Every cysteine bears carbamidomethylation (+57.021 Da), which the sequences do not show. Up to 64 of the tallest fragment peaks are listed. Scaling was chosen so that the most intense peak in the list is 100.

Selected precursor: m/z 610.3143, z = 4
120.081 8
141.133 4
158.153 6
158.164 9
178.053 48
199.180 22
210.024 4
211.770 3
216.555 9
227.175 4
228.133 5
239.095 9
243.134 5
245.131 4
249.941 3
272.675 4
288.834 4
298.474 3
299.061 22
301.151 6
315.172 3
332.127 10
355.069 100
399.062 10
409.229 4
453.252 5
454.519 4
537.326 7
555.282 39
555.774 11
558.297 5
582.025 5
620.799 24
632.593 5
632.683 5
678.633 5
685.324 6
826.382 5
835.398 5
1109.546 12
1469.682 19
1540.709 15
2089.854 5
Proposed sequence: LLAEMLVQATQMPCSLDKPHR
Confidence: probable
Monoisotopic mass: 2437.2280 Da | Precursor mass error: +0.0 ppm | Intensity explained: 35% | Backbone bonds with an ion: 8 of 20 | Observed mass: 2437.228 Da
Assignments: 409.229 = y3 | 537.326 = y4 | 1109.546 = y9 | 555.282 = y9++ | 620.799 = y10++ | 1469.682 = y12 | 1540.709 = y13 | 227.175 = b2 | 558.297 = b5 | 826.382 = y14-NH3++ | 199.180 = a2 | 301.151 = QAT internal | 332.127 = AEM internal

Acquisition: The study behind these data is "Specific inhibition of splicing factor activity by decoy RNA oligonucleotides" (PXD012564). The material is from Homo sapiens. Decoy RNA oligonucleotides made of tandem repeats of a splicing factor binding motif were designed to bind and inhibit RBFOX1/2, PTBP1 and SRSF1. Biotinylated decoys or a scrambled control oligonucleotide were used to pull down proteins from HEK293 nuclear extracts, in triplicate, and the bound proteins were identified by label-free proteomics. Conditions of this sample: strain: HEK293; material: nuclear extract; extract: biotinylated RNA oligonucleotide pull-down. Digestion of the proteins employed trypsin. Spectrometer: Q Exactive. The peak lists were processed by MaxQuant, which moves fragments of known charge to their 1+ m/z.